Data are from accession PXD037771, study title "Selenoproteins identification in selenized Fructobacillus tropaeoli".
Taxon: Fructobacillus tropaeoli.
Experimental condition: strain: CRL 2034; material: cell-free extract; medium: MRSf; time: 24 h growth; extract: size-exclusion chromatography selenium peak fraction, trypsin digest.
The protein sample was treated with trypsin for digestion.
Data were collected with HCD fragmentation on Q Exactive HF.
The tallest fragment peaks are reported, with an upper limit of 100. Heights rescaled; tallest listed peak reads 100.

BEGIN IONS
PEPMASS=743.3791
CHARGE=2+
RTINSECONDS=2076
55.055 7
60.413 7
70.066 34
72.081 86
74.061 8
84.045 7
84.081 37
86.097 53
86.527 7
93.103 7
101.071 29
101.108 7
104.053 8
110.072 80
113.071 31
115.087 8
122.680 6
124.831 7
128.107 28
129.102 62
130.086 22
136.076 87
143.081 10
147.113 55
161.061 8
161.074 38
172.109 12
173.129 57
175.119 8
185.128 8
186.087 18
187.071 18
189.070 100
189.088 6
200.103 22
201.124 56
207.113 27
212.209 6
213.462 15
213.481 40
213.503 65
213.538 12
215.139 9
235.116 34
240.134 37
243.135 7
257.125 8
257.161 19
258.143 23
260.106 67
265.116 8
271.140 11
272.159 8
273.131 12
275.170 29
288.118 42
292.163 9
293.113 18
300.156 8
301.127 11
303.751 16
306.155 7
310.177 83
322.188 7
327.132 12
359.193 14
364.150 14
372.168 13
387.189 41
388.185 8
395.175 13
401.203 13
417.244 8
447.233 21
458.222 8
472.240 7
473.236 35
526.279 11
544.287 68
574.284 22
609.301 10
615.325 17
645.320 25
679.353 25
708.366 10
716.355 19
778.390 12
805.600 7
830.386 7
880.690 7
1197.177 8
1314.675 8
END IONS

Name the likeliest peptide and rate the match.
VTGEIAHYAPHYK (confident, 99%)

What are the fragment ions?
70.066 [imm(P)], 72.081 [imm(V)], 74.061 [imm(T)], 84.045 [imm(E-H2O)], 84.081 [imm(K-NH3)], 86.097 [imm(L/I)], 101.108 [imm(K)], 110.072 [imm(H)], 129.102 [y1-H2O], 130.086 [y1-NH3], 136.076 [imm(Y)], 147.113 [y1], 173.129 [a2], 201.124 [b2], 240.134 [b3-H2O], 258.143 [b3], 288.118 [int(TGE)], 300.156 [int(GEI)], 306.155 [int(APH)], 310.177 [y2], 322.188 [int(IAH)], 359.193 [a4], 372.168 [int(AHY)], 387.189 [b4], 401.203 [int(TGEI)], 447.233 [y3], 458.222 [y7^2+], 526.279 [y4-H2O], 544.287 [y4], 615.325 [y5], 708.366 [b7], 778.390 [y6]

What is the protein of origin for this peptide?
CNT family concentrative nucleoside transporter (FTRO_0041550, A0A3F3HG70), residues 348 to 360.

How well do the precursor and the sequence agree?
Calculated m/z 743.3779 implies an error of +1.6 ppm.

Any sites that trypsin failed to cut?
Zero missed sites.